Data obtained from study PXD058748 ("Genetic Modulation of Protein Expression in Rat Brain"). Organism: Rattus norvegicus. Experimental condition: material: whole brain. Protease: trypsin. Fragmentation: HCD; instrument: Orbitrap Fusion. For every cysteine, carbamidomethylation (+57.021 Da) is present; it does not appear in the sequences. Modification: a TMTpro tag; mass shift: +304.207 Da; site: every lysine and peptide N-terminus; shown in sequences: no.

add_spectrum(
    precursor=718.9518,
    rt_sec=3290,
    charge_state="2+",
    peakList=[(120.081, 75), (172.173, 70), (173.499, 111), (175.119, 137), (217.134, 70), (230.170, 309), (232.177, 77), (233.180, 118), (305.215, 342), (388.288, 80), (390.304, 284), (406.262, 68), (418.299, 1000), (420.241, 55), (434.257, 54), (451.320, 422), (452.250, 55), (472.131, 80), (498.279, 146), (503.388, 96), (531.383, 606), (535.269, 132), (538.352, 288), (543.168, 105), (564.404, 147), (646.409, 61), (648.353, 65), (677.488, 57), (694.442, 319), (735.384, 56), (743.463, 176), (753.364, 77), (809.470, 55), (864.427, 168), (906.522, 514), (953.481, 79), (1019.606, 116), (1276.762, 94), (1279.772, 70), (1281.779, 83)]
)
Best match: LLPDGVSK
ID confidence: 0.99
Modifications: only the fixed ones
Theoretical neutral mass: 1435.8896 Da
Matched intensity: 61%
Bond coverage: 6 of 7
Observed mass: 1435.889 Da
Fragment annotation: {"y1": 451.320, "y2": 538.352, "y4": 694.442, "y5": 809.470, "y6": 906.522, "y7": 1019.606, "b1": 418.299, "b2": 531.383, "b4": 743.463, "a1": 390.304, "a2": 503.388, "tag ion": 305.215}